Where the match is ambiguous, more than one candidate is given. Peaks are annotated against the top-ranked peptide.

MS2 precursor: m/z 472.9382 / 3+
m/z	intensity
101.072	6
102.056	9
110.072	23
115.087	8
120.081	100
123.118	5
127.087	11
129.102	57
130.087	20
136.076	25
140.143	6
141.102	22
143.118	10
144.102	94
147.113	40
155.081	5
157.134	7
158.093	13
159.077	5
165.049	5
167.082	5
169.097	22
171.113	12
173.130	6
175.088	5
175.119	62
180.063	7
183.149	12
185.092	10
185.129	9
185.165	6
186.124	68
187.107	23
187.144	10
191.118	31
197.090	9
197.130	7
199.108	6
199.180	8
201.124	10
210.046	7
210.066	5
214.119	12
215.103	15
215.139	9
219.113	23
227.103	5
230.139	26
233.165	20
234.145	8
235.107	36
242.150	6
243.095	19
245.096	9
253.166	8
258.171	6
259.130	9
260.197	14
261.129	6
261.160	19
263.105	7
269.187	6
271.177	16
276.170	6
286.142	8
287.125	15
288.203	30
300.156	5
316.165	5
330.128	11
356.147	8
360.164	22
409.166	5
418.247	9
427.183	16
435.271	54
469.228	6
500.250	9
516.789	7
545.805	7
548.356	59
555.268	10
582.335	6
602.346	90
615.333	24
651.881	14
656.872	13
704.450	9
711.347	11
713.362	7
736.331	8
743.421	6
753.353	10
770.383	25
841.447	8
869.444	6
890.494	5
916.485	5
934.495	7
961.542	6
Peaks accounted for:
mz,ion
175.12,y1 +R
288.20,y2 +L
435.27,y3 +F
548.36,y4 +L
704.45,y6 +GV
934.50,y8 +DD
545.81,y9^2 +R
602.35,y10^2 +L
651.88,y11^2 +V
214.12,b2 +NV
713.36,b6
770.38,b7 +G
869.44,b8 +V
158.09,y1-NH3
271.18,y2-NH3
418.25,y3-NH3
916.49,y8-H2O
197.09,b2-NH3
753.35,b7-NH3
186.12,a2
500.25,internal LRDD
120.08,immonium F
Leading candidate: NVLRDDGVLFLR
Conf.: confident
Error: +3.0 ppm
Intensity explained: 38%
Cleavages seen: 10 of 11
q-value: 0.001
Protein's organism: Caenorhabditis elegans
Observed mass: 1415.793 Da
Order taken from the database: none

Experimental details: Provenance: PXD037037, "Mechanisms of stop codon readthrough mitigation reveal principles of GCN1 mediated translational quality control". The study covers Caenorhabditis elegans and Homo sapiens. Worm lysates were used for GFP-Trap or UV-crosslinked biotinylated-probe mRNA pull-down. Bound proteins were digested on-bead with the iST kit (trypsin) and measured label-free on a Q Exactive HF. Proteins were digested with trypsin. Instrument = Q Exactive HF; fragmentation = HCD.